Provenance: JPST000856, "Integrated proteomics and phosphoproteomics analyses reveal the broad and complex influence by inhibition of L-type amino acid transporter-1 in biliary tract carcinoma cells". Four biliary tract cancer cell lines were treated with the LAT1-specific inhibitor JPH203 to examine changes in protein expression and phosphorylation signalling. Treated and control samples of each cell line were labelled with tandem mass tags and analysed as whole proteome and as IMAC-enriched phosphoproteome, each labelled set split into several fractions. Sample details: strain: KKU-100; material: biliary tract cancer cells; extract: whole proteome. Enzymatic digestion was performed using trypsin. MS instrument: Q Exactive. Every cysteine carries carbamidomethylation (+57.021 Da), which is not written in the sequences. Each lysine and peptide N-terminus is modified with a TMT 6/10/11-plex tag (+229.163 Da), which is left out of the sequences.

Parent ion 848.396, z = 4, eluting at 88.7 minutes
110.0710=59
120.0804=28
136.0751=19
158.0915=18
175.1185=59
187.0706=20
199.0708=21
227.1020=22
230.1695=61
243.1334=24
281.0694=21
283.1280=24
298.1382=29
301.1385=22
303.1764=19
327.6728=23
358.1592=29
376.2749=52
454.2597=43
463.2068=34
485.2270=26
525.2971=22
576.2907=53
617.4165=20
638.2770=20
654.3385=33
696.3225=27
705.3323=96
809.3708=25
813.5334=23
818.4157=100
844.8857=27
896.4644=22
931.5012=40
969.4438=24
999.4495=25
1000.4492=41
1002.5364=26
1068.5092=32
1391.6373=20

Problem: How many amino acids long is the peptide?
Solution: It has 30 residues.

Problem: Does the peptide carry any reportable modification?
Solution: Yes, as follows: deamidation on N8.

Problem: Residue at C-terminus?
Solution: Arginine [R].

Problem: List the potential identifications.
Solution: SHAELEGN[+0.9840]GEHPEAPGSGEGSEALLEICQR
ID confidence: 95%

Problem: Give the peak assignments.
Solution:
H immonium 110.0710
y1-NH3 158.0915
y1 175.1185
int. EG 187.0706
int. PE 227.1020
tag ion 230.1695
int. EL 243.1334
int. PEA 298.1382
y2 303.1764
b4²⁺ 327.6728
b2 454.2597
y3 463.2068
b3 525.2971
y4 576.2907
b4 654.3385
b11²⁺ 696.3225
y5 705.3323
b13²⁺ 809.3708
y6 818.4157
b14²⁺ 844.8857
b6 896.4644
y7 931.5012
y8 1002.5364
b8 1068.5092
b11 1391.6373